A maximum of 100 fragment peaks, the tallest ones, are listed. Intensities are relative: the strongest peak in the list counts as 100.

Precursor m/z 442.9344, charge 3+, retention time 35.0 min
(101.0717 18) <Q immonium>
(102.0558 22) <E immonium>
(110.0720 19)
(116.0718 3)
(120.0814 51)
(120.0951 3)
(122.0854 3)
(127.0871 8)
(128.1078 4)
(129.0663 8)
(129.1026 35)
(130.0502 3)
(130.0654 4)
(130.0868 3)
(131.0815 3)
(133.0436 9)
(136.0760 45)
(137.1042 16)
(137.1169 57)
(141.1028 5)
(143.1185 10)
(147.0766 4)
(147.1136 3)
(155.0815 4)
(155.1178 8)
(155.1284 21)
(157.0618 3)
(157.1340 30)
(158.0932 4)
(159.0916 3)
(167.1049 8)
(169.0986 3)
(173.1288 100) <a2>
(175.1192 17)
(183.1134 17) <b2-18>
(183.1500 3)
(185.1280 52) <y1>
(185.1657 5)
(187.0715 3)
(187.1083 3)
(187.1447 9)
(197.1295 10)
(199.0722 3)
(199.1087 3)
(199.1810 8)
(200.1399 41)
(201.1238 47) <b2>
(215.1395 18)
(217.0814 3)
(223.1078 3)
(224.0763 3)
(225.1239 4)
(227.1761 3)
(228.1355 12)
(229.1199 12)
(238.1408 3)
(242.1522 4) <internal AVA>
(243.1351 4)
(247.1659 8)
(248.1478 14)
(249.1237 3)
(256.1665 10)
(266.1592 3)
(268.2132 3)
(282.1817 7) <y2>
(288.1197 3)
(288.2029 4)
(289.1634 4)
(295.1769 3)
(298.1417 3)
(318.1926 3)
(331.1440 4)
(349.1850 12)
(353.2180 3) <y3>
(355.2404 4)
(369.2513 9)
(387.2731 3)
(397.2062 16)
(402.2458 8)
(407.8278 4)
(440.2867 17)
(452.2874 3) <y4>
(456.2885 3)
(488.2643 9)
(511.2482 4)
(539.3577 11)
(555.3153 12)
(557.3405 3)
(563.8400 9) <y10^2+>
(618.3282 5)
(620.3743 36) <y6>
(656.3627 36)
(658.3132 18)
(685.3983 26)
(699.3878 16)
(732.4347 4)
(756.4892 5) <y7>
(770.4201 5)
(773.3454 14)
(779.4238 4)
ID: SLEIQK(+8.01)PAVAPR(+10.01)
Conf.: confident
Elemental formula: C46[13C]12H101N11[15N]6O17
Calculated mass: 1325.7786 Da
Bond coverage: 7 of 11
Measured neutral mass: 1325.781 Da

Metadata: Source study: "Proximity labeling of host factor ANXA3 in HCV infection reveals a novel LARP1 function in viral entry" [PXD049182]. Conditions of this sample: organism: Homo sapiens; hepatitis C virus; strain: Huh7.5; material: cell lysate streptavidin pull-down; extract: biotinylated proteins, streptavidin enrichment, in-gel trypsin digest. Proteins were digested with trypsin. Acquired on Q Exactive with HCD.